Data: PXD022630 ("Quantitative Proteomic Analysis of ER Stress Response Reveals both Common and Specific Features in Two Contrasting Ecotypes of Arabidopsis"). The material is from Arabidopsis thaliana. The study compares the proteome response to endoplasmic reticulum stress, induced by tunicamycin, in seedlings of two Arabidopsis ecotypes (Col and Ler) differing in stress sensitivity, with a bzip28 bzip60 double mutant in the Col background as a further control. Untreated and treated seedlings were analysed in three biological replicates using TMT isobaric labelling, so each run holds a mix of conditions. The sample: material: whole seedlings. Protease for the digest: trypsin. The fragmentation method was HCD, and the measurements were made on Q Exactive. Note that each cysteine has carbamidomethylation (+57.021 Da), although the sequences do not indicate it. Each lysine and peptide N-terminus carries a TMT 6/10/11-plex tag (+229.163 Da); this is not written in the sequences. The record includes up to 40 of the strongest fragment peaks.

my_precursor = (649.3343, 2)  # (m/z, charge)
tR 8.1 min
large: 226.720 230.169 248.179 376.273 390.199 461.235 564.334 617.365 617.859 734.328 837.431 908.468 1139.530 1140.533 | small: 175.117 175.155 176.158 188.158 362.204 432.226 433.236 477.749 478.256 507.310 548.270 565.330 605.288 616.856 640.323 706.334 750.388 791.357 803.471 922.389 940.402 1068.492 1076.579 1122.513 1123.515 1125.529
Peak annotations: 230.169 (intact tag) | 362.204 (a1) | 376.273 (y1) | 390.199 (b1) | 433.236 (a2) | 461.235 (b2) | 507.310 (y2) | 548.270 (b3) | 564.334 (y3) | 565.330 (y3 M+1) | 605.288 (b4) | 640.323 (precursor-H2O(2+)) | 706.334 (a5) | 734.328 (b5) | 750.388 (y5) | 791.357 (b6) | 837.431 (y6) | 908.468 (y7) | 922.389 (b7)
Peptide: CASGEGMK (confidence 0.99)
Modifications: only the fixed ones
Molecular formula: C47[13C]8H94N12[15N]2O17S2
Share of listed intensity explained: 52%
Backbone bonds with an ion: 7 of 7
Residues the ladder does not order: none